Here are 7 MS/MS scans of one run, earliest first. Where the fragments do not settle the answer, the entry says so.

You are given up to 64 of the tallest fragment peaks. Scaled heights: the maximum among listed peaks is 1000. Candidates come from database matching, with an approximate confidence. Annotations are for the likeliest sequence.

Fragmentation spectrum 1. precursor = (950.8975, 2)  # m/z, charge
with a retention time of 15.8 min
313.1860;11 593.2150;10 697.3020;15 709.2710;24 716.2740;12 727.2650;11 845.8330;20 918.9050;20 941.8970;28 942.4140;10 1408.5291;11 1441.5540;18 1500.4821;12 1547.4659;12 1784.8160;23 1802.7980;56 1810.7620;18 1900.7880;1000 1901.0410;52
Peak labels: no assignments
Likeliest peptide: no reliable match

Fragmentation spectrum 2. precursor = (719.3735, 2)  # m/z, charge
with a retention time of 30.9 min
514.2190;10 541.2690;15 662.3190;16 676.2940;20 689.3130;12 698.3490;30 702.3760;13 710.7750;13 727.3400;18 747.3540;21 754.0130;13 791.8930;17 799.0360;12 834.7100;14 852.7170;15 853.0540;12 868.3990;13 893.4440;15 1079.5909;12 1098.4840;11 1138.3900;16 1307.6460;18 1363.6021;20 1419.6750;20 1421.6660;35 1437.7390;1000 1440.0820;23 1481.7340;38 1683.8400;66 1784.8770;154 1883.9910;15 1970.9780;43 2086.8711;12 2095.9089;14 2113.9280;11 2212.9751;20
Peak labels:
727.3400: b(7)
1079.5909: y(10)
1437.7390: prec
Likeliest peptide: DRSPAAETPPLQR [tentative, 60%]

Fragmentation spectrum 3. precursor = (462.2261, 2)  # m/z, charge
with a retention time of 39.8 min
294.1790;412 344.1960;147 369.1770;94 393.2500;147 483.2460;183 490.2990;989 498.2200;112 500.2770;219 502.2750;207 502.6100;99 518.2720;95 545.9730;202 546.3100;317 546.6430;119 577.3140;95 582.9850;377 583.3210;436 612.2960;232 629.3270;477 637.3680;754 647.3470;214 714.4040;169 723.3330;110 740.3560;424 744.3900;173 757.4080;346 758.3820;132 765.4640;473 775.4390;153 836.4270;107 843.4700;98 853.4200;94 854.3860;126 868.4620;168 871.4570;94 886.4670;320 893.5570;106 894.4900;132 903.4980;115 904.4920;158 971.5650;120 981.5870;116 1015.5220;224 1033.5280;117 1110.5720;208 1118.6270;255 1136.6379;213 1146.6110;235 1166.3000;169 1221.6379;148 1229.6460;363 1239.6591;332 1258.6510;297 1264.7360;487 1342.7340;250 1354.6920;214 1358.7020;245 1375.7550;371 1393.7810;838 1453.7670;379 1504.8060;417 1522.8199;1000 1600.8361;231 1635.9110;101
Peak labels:
294.1790: y(2)
369.1770: b(4)-NH3
723.3330: y(6)
836.4270: y(7)
Likeliest peptide: SIGQDEFK [tentative, 55%]

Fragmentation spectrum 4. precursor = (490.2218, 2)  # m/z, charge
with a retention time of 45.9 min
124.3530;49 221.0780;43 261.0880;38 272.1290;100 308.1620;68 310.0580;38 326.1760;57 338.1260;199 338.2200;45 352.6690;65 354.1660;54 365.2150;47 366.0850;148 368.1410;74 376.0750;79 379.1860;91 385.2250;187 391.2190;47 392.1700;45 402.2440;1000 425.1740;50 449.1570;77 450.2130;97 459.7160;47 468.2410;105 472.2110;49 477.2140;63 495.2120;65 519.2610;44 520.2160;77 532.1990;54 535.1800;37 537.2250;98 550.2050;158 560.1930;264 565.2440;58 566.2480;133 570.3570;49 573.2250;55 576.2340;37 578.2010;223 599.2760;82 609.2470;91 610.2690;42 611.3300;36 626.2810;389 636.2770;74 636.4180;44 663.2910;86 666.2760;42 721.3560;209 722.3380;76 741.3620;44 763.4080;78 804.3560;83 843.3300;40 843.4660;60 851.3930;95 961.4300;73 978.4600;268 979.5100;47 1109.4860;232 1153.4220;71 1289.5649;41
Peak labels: no assignments
Likeliest peptide: not identified

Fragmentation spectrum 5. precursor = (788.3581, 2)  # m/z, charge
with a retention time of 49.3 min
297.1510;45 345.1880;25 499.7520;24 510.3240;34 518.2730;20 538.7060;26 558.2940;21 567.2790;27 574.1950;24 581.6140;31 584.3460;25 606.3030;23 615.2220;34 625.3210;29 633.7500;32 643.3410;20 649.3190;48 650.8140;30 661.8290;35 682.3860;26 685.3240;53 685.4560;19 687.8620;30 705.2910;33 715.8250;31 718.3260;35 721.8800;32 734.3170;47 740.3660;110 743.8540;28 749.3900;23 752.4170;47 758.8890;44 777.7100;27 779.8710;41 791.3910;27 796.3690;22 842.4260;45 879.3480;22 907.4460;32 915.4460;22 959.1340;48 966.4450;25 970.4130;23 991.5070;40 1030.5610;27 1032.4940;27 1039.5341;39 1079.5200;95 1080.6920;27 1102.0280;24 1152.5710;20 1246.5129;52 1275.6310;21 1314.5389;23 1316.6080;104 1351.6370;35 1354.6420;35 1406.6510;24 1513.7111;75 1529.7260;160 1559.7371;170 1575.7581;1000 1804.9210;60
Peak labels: no assignments
Likeliest peptide: unassigned

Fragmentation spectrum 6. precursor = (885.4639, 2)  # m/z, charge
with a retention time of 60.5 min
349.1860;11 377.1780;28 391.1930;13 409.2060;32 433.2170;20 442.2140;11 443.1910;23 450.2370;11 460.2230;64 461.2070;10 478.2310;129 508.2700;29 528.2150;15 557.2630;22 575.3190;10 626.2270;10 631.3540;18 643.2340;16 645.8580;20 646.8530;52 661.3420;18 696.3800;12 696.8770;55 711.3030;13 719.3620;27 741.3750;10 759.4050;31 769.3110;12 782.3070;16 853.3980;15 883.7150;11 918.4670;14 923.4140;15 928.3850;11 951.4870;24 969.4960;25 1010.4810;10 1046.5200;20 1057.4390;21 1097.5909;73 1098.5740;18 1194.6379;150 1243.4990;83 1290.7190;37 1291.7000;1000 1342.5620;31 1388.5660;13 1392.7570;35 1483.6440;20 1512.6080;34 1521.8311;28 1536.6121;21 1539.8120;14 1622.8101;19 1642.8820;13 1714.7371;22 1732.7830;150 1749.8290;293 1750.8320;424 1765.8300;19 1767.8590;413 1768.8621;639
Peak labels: no assignments
Likeliest peptide: unknown

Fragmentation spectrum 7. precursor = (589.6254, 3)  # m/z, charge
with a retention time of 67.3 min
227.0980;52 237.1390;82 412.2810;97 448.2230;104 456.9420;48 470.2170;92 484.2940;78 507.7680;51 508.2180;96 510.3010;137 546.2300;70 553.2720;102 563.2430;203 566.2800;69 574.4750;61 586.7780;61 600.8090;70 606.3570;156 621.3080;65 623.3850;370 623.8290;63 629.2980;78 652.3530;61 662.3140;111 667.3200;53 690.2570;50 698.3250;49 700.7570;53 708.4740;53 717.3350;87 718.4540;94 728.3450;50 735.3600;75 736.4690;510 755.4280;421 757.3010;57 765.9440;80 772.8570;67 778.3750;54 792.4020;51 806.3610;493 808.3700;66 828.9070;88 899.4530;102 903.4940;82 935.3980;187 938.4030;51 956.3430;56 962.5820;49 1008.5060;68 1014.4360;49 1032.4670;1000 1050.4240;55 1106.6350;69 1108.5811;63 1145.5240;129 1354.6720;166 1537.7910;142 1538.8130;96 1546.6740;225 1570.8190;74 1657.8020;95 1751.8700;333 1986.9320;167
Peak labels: no assignments
Likeliest peptide: no peptide assigned
Some peaks fit a peptide that may have been co-isolated: GKIPNLLPEGSVDGDTR [z=3] - b(5) 510.3010, y(5) 563.2430, b(6) 623.3850, y(6) 662.3140, b(7) 736.4690, y(8) 806.3610

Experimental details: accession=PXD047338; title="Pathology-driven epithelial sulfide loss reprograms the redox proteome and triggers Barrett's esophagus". Sample origin: Homo sapiens. Digestion: trypsin. The peptides were measured on timsTOF Pro 2.